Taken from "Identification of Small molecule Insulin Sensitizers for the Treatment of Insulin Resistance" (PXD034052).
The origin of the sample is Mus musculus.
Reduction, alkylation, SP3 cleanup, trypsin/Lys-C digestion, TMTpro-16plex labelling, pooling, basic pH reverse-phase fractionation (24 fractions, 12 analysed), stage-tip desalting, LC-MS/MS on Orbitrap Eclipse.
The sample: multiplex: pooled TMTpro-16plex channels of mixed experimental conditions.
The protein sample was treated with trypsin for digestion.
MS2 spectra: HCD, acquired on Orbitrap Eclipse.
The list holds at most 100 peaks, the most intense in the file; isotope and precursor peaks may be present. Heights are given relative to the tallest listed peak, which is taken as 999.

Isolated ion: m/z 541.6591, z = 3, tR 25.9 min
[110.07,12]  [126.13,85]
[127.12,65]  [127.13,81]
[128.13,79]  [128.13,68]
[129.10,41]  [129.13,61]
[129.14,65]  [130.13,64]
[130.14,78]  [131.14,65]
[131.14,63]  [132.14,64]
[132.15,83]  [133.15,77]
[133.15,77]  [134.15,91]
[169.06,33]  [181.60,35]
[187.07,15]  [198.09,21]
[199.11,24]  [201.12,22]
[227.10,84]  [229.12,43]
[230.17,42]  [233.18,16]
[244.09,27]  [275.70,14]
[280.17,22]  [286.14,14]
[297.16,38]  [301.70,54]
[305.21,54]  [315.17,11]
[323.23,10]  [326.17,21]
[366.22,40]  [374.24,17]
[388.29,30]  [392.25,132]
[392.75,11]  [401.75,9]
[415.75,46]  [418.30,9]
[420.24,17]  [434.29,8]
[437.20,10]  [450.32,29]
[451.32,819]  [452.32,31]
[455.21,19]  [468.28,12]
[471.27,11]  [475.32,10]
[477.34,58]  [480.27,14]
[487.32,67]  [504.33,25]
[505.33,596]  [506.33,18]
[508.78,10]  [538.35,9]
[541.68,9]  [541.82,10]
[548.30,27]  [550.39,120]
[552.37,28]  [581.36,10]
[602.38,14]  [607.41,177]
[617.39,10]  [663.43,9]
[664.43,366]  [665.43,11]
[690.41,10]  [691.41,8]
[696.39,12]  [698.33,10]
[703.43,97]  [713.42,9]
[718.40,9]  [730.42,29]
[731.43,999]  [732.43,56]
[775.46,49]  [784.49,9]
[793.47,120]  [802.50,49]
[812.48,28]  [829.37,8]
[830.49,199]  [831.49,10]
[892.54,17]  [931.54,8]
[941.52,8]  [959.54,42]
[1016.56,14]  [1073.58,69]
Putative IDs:
1. [TMTpro]-SLPEVEGGVK[TMTpro] [0.99]
PTMs: a TMTpro tag on the N-terminus and a TMTpro tag on K10; Chemical formula: C60[13C]14H125N13[15N]4O22; Calculated mass: 1621.9536 Da; Precursor mass error: +1.1 ppm; Cleavages seen: 9 of 9; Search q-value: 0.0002; Source protein: AHNAK nucleoprotein (Ahnak, E9Q616); Protein positions: 1467-1476; Protein's organism: Mus musculus; Measured neutral mass: 1621.955 Da; Peptide ends: one end was not made by the enzyme; Order not shown by the fragments: none
Peak assignments:
126.13 → tag reporter
127.12 → tag reporter
127.13 → tag reporter
128.13 → tag reporter
128.13 → tag reporter
129.13 → tag reporter
129.14 → tag reporter
130.13 → tag reporter
130.14 → tag reporter
131.14 → tag reporter
131.14 → tag reporter
132.14 → tag reporter
132.15 → tag reporter
133.15 → tag reporter
133.15 → tag reporter
134.15 → tag reporter
169.06 → internal-EG-H2O
187.07 → internal-EG
199.11 → internal-PE-CO
201.12 → internal-EV-CO
227.10 → internal-PE
229.12 → internal-EV
244.09 → internal-EGG
275.70 → y2++
286.14 → internal-VEG
305.21 → cleaved tag
326.17 → internal-PEV
392.25 → b1
434.29 → y1-NH3
451.32 → y1
452.32 → y1 isotope
455.21 → internal-PEVE
477.34 → a2
487.32 → b2-H2O
505.33 → b2
506.33 → b2 isotope
550.39 → y2
602.38 → b3
607.41 → y3
664.43 → y4
665.43 → y4 isotope
703.43 → a4
713.42 → b4-H2O
731.43 → b4
732.43 → b4 isotope
775.46 → y5-H2O
793.47 → y5
802.50 → a5
812.48 → b5-H2O
830.49 → b5
831.49 → b5 isotope
892.54 → y6
931.54 → a6
941.52 → b6-H2O
959.54 → b6
1016.56 → b7
1073.58 → b8